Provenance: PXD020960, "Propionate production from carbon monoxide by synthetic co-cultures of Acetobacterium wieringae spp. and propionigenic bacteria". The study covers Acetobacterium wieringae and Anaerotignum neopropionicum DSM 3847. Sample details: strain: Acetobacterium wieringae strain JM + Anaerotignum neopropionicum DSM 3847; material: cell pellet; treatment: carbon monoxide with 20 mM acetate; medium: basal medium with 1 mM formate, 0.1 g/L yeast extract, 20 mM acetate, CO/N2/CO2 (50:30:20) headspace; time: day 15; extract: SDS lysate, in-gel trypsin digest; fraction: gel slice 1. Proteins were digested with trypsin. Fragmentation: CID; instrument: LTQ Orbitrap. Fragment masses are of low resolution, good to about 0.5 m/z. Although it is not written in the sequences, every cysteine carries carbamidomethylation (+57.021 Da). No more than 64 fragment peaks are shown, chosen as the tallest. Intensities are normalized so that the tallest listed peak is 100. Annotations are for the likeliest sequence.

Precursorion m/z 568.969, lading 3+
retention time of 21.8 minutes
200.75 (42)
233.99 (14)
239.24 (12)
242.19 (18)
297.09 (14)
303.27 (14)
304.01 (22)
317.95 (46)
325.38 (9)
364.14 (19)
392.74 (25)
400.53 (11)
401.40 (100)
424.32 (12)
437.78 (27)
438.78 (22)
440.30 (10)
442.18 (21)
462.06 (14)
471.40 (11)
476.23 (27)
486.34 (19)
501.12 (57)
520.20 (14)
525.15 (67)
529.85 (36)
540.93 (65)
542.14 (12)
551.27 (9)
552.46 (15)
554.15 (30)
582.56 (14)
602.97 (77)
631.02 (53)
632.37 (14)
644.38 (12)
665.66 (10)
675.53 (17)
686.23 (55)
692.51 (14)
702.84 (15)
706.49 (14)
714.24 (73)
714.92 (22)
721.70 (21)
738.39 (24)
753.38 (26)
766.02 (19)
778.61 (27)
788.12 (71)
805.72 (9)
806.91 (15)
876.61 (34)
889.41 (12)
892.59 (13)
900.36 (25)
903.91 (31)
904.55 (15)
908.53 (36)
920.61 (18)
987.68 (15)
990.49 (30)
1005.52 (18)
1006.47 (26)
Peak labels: 200.75 [y3²⁺], 297.09 [b5²⁺], 401.40 [y7²⁺], 501.12 [y4], 602.97 [b11²⁺], 644.38 [b12-H2O²⁺], 714.24 [y6], 766.02 [b14²⁺], 900.36 [y8], 904.55 [b8]
ID: YKGDEIVVSNVTPQR (confidence 0.98)
Modifications: none
Matched intensity: 26%
Bonds covered: 7 of 14
From protein: Cellulosome-anchoring protein (ancA_4, A0A136WF80)
Organism: Anaerotignum neopropionicum
Observed mass: 1703.885 Da